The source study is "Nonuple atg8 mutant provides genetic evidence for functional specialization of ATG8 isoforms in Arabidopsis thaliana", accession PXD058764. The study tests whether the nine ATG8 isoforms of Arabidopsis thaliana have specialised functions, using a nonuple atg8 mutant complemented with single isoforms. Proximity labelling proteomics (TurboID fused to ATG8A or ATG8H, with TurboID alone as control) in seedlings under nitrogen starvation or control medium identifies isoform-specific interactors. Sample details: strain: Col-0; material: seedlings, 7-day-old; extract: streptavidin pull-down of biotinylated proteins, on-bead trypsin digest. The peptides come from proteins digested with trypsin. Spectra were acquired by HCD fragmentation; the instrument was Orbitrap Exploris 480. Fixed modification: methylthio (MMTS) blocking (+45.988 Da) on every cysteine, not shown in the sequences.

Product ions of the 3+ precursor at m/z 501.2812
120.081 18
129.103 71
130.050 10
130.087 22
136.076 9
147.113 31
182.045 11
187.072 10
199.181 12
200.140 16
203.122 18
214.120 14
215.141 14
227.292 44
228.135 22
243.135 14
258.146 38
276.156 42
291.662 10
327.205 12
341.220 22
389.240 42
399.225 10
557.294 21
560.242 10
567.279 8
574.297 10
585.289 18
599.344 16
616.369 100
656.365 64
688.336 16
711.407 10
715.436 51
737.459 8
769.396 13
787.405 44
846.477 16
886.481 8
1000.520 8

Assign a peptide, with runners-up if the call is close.
VKLEGEMVNLLEK, 0.99

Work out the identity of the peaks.
mz,ion
147.113,y1
276.156,y2
389.240,y3
616.369,y5
715.436,y6
846.477,y7
656.365,b6
787.405,b7
886.481,b8
1000.520,b9
129.103,y1-H2O
130.087,y1-NH3
258.146,y2-H2O
599.344,y5-NH3
769.396,b7-H2O
187.072,internal-EG
200.140,internal-NL-CO
214.120,internal-VN
215.141,internal-LE-CO
228.135,internal-NL
243.135,internal-LE
327.205,internal-VNL
341.220,internal-NLL

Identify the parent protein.
PWWP domain-containing protein 3 (PDP3, Q9FNE4), residues 989 to 1001; the same sequence is also encoded elsewhere (other genes: 3).

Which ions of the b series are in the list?
b6, b7, b8 and b9.